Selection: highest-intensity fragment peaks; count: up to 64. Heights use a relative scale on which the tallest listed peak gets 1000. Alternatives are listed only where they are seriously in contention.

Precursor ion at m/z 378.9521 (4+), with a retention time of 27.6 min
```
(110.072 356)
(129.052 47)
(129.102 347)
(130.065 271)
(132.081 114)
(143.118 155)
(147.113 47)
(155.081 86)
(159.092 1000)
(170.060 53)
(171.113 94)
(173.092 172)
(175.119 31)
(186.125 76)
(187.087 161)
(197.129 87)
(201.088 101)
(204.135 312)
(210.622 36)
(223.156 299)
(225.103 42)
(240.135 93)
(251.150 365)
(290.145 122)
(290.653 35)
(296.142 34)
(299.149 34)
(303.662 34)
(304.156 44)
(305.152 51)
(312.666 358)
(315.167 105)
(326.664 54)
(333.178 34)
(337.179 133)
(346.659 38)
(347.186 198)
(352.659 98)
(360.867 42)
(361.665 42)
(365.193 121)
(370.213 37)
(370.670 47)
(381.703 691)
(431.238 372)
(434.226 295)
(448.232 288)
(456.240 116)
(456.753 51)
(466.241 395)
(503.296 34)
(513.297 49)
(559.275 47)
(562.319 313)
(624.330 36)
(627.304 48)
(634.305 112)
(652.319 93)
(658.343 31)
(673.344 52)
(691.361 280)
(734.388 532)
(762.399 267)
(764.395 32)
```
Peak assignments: y1 (147.113); y2 (204.135); y3 (333.178); y4 (434.226); y5 (562.319); y6 (691.361); y7 (762.399); y7++ (381.703); y8++ (431.238); b2 (251.150); b3 (365.193); b4 (466.241); b5 (652.319); b5++ (326.664); y1-H2O (129.102); y2-H2O (186.125); y3-H2O (315.167); y6-H2O++ (337.179); b3-H2O (347.186); b4-H2O (448.232); b5-H2O (634.305); a2 (223.156); a5 (624.330); int. VA-CO (143.118); int. VA (171.113); int. AE-CO (173.092); int. AE (201.088); imm. H (110.072); imm. W (159.092)
What it could be:
1. HINTWVAEKTEGK | near certain, 99%
Modified residues: none
Molecular formula: C67H105N19O21
Calculated monoisotopic mass: 1511.7732 Da
Mass error: +4.0 ppm
Explained intensity: 70%
Organism: Homo sapiens
Measured neutral mass: 1511.779 Da
Residues the ladder does not order: H1-I2

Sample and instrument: The sample was prepared from Homo sapiens. The peptides result from digestion with trypsin. Dissociation method: HCD.